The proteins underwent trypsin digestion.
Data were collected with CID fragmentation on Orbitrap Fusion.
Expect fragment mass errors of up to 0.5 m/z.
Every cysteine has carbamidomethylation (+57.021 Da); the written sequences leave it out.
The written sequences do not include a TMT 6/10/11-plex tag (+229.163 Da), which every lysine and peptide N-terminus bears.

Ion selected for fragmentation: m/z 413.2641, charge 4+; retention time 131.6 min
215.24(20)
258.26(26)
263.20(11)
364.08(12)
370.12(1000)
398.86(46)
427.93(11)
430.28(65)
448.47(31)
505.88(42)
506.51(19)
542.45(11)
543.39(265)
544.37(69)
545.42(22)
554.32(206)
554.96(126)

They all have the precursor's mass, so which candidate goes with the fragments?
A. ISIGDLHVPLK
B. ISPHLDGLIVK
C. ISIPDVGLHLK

ISIPDVGLHLK, choice C.

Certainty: 99%
Identified fragments: y8+++ 370.12, y5++ 398.86, b2 430.28, y6++ 448.47, y7++ 505.88, b3 543.39, b3 M+1 544.37, y8++ 554.32